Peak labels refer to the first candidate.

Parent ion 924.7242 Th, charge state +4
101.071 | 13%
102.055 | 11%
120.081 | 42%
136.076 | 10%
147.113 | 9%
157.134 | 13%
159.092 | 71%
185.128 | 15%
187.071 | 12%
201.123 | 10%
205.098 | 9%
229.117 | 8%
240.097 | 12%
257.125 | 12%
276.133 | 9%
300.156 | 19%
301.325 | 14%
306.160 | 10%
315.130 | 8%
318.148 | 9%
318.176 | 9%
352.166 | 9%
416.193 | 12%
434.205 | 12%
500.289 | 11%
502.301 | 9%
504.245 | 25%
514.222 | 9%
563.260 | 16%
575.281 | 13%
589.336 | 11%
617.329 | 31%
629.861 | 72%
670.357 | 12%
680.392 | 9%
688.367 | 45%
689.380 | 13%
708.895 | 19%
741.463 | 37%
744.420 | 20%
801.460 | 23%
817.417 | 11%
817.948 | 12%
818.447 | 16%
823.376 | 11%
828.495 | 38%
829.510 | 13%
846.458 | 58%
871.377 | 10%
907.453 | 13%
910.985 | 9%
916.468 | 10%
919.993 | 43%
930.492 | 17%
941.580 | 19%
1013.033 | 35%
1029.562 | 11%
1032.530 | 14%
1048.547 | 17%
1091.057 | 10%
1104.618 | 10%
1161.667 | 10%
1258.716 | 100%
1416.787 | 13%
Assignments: 147.113 [y(1)], 741.463 [y(6)], 828.495 [y(7)], 941.580 [y(8)], 1161.667 [y(10)], 1258.716 [y(11)], 629.861 [y(11)^2], 680.392 [y(12)^2], 1416.787 [y(13)], 708.895 [y(13)^2], 744.420 [y(14)^2], 817.948 [y(15)^2], 846.458 [y(16)^2], 919.993 [y(17)^2], 1013.033 [y(18)^2], 1048.547 [y(19)^2], 185.128 [b(2)], 300.156 [b(3)], 504.245 [b(5)], 617.329 [b(6)], 688.367 [b(7)], 930.492 [b(9)], 1029.562 [b(10)], 910.985 [y(17)-H2O^2], 670.357 [b(7)-H2O], 157.134 [a(2)], 589.336 [a(6)], 187.071 [int. AD], 201.123 [int. LS], 205.098 [int. FG], 229.117 [int. EV], 257.125 [int. QQ], 276.133 [int. GFA], 315.130 [int. GEQ], 352.166 [int. FGF], 101.071 [imm. Q], 102.055 [imm. E], 120.081 [imm. F], 136.076 [imm. Y], 159.092 [imm. W], 818.447 [y(15)^2 13C]
Proposed sequence: LADFGLAIEVEGEQQAWFGFAGTPGYLSPEVLRK
How sure: confident
Precursor error: +0.1 ppm; Intensity explained: 78%; Bonds covered: 21 of 33; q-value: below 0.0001; From protein: Calcium/calmodulin-dependent protein kinase type II subunit alpha (Camk2a, P11798)

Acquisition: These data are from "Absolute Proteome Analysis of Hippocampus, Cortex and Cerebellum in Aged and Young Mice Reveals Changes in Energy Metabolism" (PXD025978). This one is from Mus musculus. The sample: strain: C57BL/10J; extract: SDS lysate, MED FASP LysC and trypsin digest. Proteolytic enzyme: trypsin. Mass spectrometer: Q Exactive HF. Fragmentation method: HCD.